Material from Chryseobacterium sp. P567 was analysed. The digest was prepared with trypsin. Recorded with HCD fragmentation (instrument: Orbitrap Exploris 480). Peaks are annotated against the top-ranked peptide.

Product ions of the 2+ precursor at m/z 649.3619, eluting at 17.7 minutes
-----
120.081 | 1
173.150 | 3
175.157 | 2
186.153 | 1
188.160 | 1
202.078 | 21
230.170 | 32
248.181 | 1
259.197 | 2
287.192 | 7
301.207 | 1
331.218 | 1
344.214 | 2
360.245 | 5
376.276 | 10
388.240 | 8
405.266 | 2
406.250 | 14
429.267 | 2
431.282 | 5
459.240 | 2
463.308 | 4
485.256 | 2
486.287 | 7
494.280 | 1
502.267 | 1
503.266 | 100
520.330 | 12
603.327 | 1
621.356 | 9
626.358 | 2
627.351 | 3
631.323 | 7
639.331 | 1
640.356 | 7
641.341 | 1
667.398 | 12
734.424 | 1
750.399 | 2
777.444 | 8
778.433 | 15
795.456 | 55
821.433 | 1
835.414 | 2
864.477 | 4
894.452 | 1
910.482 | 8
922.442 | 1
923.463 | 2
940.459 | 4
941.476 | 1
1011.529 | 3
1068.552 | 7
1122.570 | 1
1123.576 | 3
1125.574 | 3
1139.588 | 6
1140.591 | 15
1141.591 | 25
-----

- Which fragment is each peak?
  y1 = 376.28; y2 = 463.31; y3 = 520.33; y4 = 667.40; y5 = 795.46; y6 = 910.48; y7 = 1011.53; b1 = 287.19; b2 = 388.24; b3 = 503.27; b4 = 631.32; b6 = 835.41; b7 = 922.44; y5-H2O = 777.44; y5-NH3 = 778.43; b3-H2O = 485.26; a1 = 259.20; a2 = 360.25; a4 = 603.33; a7 = 894.45; prec-H2O(2+) = 640.36; F immonium = 120.08; intact tag = 230.17

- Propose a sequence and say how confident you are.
  1) [TMT6plex]-GTDQFGSK[TMT6plex] | 99%

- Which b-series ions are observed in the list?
  b1, b2, b3, b4, b6 and b7.

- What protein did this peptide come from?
  Peptidase M16 (AOB46_10505, A0A0N0ZUI7, Chryseobacterium indologenes), residues 102 to 109 (other genes whose proteins hold it: 3).

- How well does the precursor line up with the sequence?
  The calculated m/z is 649.3613, so the error is +1.0 ppm.

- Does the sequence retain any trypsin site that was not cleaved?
  No.